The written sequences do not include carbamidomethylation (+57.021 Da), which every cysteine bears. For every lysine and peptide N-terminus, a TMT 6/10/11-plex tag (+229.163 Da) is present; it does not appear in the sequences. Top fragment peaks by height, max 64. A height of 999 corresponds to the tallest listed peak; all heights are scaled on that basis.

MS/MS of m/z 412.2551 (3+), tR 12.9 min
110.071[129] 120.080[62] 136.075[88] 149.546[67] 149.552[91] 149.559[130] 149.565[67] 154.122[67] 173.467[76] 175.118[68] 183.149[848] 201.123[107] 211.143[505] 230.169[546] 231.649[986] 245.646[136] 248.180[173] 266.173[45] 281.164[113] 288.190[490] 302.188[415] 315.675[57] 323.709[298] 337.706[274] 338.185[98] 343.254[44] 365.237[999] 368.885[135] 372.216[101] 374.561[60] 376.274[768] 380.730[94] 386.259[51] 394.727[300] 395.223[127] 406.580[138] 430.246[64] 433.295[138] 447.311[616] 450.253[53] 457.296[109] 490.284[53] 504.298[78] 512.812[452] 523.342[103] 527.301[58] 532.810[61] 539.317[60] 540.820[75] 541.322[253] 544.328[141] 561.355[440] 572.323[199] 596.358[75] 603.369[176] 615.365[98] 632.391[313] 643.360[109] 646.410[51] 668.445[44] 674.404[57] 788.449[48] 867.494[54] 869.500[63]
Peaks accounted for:
m/z 376.274: y1 +K
m/z 447.311: y2 +A
m/z 288.190: y3²⁺ +Q
m/z 646.410: y4 +A
m/z 323.709: y4²⁺
m/z 343.254: b1 +I
m/z 490.284: b2 +M(ox)
m/z 788.449: b5 +VAQ
m/z 561.355: a3
m/z 406.580: prec-NH3³⁺
m/z 230.169: intact tag
Best hit: IM(ox)VAQAK (prob. 99%)
Theoretical neutral mass: 1233.7521 Da
Matched intensity: 27%
Backbone bonds with an ion: 6 of 6
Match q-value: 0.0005
From protein: AP-3 complex subunit delta (CTHT_0066690, G0SGK8)
Measured neutral mass: 1233.743 Da
Order not shown by the fragments: none

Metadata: Sample origin: Thermochaetoides thermophila. Experimental condition: strain: CGMCC 3.17990; material: mycelium; medium: CCM medium; time: 3 days growth; temperature: 30, 50 and 55 °C mixed in one TMT set; fraction: 7. Cleaved with trypsin. Instrument and fragmentation method: Q Exactive Plus, HCD.